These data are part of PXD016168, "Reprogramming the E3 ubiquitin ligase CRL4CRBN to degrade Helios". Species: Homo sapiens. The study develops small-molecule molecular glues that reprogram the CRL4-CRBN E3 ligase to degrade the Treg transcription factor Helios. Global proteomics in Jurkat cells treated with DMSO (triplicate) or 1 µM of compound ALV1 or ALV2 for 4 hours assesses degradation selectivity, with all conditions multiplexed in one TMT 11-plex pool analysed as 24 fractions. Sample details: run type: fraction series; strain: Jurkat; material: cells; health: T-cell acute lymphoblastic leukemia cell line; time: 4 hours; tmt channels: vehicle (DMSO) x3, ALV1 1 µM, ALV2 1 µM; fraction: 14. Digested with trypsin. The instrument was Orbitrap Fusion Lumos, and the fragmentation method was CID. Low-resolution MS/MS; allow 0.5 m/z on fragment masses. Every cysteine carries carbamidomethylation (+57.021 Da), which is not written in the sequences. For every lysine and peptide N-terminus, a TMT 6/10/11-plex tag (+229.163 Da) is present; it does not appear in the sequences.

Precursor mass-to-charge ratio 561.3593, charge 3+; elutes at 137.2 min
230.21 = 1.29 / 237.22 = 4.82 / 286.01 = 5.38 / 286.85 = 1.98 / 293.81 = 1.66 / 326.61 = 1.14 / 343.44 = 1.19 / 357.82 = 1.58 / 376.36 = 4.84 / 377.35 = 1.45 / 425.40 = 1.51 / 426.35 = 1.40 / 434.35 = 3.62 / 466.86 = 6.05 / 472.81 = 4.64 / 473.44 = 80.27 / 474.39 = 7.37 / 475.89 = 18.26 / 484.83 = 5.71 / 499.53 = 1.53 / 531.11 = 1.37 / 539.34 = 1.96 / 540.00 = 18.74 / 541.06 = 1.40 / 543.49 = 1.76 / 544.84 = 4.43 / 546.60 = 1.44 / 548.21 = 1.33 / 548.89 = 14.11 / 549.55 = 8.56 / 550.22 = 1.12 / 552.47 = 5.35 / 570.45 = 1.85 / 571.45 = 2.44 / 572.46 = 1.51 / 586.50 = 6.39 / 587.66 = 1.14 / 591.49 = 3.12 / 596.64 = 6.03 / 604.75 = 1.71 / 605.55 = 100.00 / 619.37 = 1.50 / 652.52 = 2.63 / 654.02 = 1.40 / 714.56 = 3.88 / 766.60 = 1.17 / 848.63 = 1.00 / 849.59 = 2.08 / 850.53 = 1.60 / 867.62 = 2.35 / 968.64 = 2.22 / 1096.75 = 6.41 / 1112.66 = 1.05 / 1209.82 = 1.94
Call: PVILNTTQIPK 90%
Modified residues: only the fixed ones
Theoretical neutral mass: 1681.0544 Da
Precursor error: +1.0 ppm
Bonds covered: 7 of 10
Observed mass: 1681.056 Da
Stretches of unproven order: P1-L4
Fragment annotation: 376.36 [y1], 473.44 [y2], 237.22 [y2^2], 586.50 [y3], 714.56 [y4], 652.52 [b4], 766.60 [b5], 867.62 [b6], 434.35 [b6^2], 968.64 [b7], 484.83 [b7^2], 1096.75 [b8], 548.89 [b8^2], 1209.82 [b9], 605.55 [b9^2], 849.59 [b6-H2O], 475.89 [b7-H2O^2], 540.00 [b8-H2O^2], 596.64 [b9-H2O^2], 377.35 [y1 iso1], 474.39 [y2 iso1], 587.66 [y3 iso1]